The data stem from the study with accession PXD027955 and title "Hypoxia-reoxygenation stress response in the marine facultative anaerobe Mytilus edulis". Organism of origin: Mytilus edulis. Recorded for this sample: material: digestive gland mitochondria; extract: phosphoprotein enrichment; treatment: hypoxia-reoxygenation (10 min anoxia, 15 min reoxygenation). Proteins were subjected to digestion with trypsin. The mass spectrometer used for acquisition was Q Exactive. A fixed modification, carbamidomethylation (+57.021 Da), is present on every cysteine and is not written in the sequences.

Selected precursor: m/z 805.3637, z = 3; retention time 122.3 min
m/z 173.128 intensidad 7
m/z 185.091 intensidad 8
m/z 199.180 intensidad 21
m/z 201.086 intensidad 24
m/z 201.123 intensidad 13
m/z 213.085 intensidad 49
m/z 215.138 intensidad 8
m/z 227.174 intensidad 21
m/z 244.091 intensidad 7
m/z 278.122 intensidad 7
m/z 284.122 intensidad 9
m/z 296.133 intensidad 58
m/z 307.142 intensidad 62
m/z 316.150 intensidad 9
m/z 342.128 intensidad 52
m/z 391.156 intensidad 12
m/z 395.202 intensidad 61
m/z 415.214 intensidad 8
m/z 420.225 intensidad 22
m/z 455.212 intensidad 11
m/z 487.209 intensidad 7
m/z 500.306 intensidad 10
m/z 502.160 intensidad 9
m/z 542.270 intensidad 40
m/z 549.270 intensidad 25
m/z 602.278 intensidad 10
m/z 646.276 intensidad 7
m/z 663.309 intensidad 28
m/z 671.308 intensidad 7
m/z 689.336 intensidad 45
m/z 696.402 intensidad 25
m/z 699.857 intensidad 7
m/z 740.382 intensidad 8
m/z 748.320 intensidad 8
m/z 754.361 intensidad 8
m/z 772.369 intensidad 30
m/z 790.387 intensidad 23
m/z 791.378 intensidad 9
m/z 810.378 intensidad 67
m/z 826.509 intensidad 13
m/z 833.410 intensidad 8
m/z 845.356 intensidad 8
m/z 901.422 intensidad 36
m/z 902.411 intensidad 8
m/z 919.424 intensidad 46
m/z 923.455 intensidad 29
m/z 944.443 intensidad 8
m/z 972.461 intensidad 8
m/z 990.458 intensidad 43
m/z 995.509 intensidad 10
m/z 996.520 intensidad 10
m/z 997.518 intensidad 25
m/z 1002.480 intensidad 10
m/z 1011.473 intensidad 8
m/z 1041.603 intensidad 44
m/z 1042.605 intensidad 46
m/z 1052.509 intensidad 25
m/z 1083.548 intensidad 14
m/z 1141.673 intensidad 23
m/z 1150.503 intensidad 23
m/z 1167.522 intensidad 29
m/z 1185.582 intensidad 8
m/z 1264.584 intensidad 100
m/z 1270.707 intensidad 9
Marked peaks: 307.142 = y2 +CK, 420.225 = y3 +L, 549.270 = y4 +E, 663.309 = y5 +N, 810.378 = y6 +F, 923.455 = y7 +L, 1052.509 = y8 +E, 1167.522 = y9 +D, 1264.584 = y10 +P, 748.320 = y12++ +AC, 296.133 = b3 +SAH, 395.202 = b4 +V, 542.270 = b5 +F, 689.336 = b6 +F, 790.387 = b7 +T, 919.424 = b8 +E, 990.458 = b9 +A, 1150.503 = b10 +C, 646.276 = y5-NH3, 278.122 = b3-H2O, 772.369 = b7-H2O, 901.422 = b8-H2O, 972.461 = b9-H2O, 185.091 = internal PD-CO, 201.086 = internal EA, 213.085 = internal PD, 244.091 = internal NE, 342.128 = internal PDE, 391.156 = internal FNE, 455.212 = internal PDEL, 502.160 = internal CPDE, 602.278 = internal PDELF
Proposed peptide: SAHVFFTEACPDELFNELCK, probability 99%
Modified residues: only the fixed ones; Mass error: -1.1 ppm; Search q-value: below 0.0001; Observed mass: 2413.069 Da; Order taken from the database: S1-H3, C19-K20